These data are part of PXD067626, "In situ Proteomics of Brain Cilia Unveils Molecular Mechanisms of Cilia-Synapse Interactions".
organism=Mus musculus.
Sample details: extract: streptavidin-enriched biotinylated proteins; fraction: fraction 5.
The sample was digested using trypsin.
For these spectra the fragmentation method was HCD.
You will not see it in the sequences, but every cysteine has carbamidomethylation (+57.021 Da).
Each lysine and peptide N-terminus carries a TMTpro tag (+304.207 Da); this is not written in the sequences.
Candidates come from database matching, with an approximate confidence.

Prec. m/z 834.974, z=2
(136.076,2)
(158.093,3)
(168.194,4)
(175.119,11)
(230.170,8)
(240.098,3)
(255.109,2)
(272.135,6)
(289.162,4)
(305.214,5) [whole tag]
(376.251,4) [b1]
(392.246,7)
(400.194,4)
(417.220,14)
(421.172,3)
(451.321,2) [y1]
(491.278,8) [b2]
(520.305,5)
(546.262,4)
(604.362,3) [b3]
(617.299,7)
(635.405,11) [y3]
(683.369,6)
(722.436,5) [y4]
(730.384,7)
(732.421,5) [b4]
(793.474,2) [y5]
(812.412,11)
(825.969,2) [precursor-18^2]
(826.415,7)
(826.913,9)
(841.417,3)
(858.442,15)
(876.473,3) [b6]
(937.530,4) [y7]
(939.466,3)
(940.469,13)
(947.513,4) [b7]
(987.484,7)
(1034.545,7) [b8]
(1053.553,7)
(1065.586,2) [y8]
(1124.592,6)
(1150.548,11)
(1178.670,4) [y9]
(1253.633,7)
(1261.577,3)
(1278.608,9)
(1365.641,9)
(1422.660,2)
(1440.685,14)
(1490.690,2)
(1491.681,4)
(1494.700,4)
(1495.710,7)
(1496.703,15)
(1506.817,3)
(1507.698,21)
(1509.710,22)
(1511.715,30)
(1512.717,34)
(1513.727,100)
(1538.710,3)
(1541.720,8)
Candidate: ADLQGSASPSK (fairly confident)
PTMs: only the fixed ones
Molecular formula: C59[13C]14H123N15[15N]4O24
Matched intensity: 13%
Backbone bonds with an ion: 8 of 10
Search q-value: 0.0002
Source protein: Phosphofurin acidic cluster sorting protein 1 (Pacs1, Q8K212)
Residues: 486-496
Neutral mass: 1667.933 Da
Order not fixed by the main ion series: G5-S6, P9-S10